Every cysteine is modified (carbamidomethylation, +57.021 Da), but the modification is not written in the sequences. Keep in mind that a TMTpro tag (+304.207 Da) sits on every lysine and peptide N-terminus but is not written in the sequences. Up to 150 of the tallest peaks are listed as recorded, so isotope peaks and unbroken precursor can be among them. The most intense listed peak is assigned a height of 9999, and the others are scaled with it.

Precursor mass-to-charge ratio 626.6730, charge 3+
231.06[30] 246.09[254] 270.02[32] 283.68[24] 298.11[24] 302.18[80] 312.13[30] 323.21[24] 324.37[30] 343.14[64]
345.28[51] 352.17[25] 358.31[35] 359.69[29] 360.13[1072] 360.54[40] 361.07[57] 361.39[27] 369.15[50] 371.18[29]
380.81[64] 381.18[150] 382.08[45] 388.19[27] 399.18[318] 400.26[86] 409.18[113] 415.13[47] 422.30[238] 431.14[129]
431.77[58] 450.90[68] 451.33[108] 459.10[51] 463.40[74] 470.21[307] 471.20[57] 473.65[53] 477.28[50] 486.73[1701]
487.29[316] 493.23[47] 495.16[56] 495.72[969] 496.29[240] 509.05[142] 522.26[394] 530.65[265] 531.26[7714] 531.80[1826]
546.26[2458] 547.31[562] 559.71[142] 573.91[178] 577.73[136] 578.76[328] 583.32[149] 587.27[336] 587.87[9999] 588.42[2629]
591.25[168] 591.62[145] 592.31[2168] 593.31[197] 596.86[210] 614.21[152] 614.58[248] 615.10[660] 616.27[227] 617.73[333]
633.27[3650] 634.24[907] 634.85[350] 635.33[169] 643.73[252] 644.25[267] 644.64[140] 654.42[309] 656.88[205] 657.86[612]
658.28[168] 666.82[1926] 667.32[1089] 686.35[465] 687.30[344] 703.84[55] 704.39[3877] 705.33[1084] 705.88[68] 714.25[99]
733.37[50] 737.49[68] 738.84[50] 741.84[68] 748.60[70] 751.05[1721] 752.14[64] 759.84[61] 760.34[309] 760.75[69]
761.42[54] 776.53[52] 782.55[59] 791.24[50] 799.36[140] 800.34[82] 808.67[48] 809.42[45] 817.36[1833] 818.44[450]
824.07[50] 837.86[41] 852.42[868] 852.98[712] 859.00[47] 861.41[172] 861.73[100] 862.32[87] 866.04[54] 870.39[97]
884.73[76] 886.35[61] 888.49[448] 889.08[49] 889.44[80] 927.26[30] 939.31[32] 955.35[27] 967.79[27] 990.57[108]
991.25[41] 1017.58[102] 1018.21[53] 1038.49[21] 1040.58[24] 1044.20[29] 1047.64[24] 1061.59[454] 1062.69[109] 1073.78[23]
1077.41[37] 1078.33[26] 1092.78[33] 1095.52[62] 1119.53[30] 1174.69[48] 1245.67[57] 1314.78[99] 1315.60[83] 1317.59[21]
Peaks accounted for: 246.09 (y2), 360.13 (y3), 486.73 (b7-H2O²⁺), 495.72 (b7²⁺), 522.26 (b8-H2O²⁺), 531.26 (b8²⁺), 546.26 (y4), 547.31 (y4 iso1), 578.76 (b9-H2O²⁺), 587.87 (b9²⁺), 592.31 (b3), 593.31 (b3 iso1), 633.27 (y5), 634.24 (y5 iso1), 634.85 (y12-H2O²⁺), 644.25 (y12²⁺), 657.86 (b11-H2O²⁺), 666.82 (b11²⁺), 686.35 (y6-H2O), 704.39 (y6), 705.33 (y6 iso1), 751.05 (b12-H2O²⁺), 760.34 (b5), 817.36 (y7), 818.44 (y7 iso1), 852.42 (b14²⁺), 888.49 (y8), 1061.59 (b8), 1062.69 (b8 iso1)
Suggested sequence: STVPATEAIASWNAR [confident, 99%]
Modifications: only the fixed ones
Chemical formula: C76[13C]7H133N21[15N]2O26
Mass error: +0.2 ppm
Share of listed intensity explained: 72%
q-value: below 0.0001
Protein: Peptidase C39-like domain-containing protein (KY5_1182c, A0A291Q361)
Precursor neutral mass: 1876.997 Da

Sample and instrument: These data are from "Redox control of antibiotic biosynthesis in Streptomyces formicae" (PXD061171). The sample was taken from Streptomyces formicae. Conditions of this sample: material: whole-cell biomass; medium: SFM agar; time: 5 days growth. Proteins were digested with trypsin. Instrument: Orbitrap Eclipse; fragmentation: CID. Expect fragment mass errors of up to 0.5 m/z.